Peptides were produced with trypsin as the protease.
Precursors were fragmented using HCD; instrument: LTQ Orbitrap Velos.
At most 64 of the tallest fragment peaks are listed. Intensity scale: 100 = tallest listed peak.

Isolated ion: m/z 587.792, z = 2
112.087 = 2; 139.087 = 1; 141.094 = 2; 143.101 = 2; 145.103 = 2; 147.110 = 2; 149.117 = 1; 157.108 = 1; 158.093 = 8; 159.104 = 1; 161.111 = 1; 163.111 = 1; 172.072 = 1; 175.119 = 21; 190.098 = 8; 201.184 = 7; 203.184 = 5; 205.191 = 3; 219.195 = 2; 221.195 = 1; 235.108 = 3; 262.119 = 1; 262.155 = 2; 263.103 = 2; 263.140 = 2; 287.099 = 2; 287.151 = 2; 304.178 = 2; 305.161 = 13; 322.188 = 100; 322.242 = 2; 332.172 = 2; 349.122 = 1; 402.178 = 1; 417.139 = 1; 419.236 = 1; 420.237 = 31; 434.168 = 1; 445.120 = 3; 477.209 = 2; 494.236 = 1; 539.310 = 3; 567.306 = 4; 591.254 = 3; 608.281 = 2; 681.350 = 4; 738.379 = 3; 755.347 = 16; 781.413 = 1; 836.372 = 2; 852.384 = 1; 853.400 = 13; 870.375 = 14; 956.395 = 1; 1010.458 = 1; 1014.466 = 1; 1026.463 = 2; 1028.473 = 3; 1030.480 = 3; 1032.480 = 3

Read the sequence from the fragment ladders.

With m/z 587.792 and charge 2+, the precursor has a neutral mass of 1173.569 Da.

y ions, from the C-terminus, starting at water plus a proton (19.018):
y1 175.119: +156.101 = R
y2 322.188: +147.069 = F
y4 494.236: +172.048 = a gap that fits D + G (order open)
y5 608.281: +114.045 = N
y6 755.347: +147.066 = F
From the end of the y ladder to the whole peptide (MH+): 419.23 = D with the terminal +304.21

b-ion series, N-terminus onward, starting at 1.007 (a proton):
b1 420.237: +419.230 = D with the terminal +304.21
b2 567.306: +147.069 = F
b3 681.350: +114.044 = N
b4 738.379: +57.029 = G
b5 853.400: +115.021 = D
End of the b ladder to MH+ - H2O: 303.17 = a gap that fits F + R (order open)

Matched peptide: [iTRAQ8plex]-DFNGDFR. Calculated mass: 1173.572 Da.

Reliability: high, 99%
Matched peaks:
* 112.087 = imm R-NH3
* 157.108 = y(1)-H2O
* 158.093 = y(1)-NH3
* 172.072 = internal-NG
* 175.119 = y(1)
* 235.108 = internal-DF-CO
* 262.119 = internal-FN
* 263.103 = internal-DF
* 287.099 = internal-NGD
* 304.178 = y(2)-H2O
* 305.161 = y(2)-NH3
* 322.188 = y(2)
* 420.237 = b(1)
* 434.168 = internal-FNGD
* 477.209 = y(4)-NH3
* 494.236 = y(4)
* 539.310 = a(2)
* 567.306 = b(2)
* 591.254 = y(5)-NH3
* 608.281 = y(5)
* 681.350 = b(3)
* 738.379 = b(4)
* 755.347 = y(6)
* 836.372 = b(5)-NH3
* 853.400 = b(5)